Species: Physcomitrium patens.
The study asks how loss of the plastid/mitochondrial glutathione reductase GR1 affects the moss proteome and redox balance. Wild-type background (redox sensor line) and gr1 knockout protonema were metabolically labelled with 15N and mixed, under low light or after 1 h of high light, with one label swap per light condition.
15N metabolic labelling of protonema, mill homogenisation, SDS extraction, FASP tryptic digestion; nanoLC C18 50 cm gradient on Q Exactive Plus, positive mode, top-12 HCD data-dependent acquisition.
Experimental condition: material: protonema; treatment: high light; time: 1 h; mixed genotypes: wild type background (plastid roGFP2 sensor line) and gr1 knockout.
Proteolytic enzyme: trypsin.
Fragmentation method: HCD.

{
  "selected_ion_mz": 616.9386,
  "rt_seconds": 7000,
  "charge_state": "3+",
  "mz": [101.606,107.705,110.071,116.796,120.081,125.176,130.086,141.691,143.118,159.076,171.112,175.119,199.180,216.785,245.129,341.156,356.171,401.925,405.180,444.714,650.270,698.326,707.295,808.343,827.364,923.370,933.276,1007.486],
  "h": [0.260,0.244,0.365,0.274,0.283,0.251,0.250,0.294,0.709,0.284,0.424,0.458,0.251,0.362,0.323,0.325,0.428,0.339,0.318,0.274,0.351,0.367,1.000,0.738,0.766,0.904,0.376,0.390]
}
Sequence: FAHLGGDEVDTGC[+57.0215]WER [99%]
PTMs: carbamidomethylation on C13
Molecular formula: C79H113N23O27S
Theoretical neutral mass: 1847.7897 Da
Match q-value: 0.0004
From protein: Beta-hexosaminidase (LOC112289256, A0A2K1JR56)
Taxon: Physcomitrium patens
Measured neutral mass: 1847.794 Da
Order taken from the database: F1-H3, L4-D7, C13-E15
Fragment matches: imm. H = 110.07, imm. F = 120.08, int LG-CO = 143.12, int TG = 159.08, int LG = 171.11, y1 = 175.12, b3 = 356.17, b8-H2O^2 = 405.18, y4 = 650.27, b7 = 698.33, y5 = 707.30, y6 = 808.34, b8 = 827.36, y7 = 923.37